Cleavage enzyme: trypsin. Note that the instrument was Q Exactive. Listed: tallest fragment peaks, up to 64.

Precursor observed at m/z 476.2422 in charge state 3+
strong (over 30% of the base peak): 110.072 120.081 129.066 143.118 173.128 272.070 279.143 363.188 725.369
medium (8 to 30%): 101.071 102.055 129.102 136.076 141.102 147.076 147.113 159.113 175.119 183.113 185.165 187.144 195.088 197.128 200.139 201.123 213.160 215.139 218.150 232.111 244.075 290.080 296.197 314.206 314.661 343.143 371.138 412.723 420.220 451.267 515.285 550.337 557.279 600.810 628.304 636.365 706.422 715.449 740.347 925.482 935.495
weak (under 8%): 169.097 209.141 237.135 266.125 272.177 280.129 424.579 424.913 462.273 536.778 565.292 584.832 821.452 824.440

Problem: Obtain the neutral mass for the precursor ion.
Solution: Using (m/z − 1.00728) × 3, the mass is 1425.705 Da.

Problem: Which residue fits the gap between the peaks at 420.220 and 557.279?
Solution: A gap of 137.059 fits histidine (H), residue mass 137.059.

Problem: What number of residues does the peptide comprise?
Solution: The peptide is 13 residues long.

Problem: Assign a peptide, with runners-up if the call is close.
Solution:
1) EC(+57.02)VLTVPAHASSR | 0.99

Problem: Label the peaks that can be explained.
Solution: 102.055 a(1), 110.072 imm. H, 141.102 int PA-CO, 169.097 int PA, 173.128 int TV-CO, 175.119 y(1), 183.113 int TV-H2O, 185.165 int VL-CO, 187.144 int LT-CO, 197.128 int VP, 201.123 int TV, 213.160 int VL, 215.139 int LT, 272.070 b(2)-H2O, 279.143 y(5)++, 290.080 b(2), 296.197 int VLT-H2O, 314.206 int VLT, 314.661 y(6)++, 363.188 y(7)++, 371.138 b(3)-H2O, 412.723 y(8)++, 420.220 y(4), 557.279 y(5), 725.369 y(7), 824.440 y(8), 925.482 y(9)

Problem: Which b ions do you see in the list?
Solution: b2.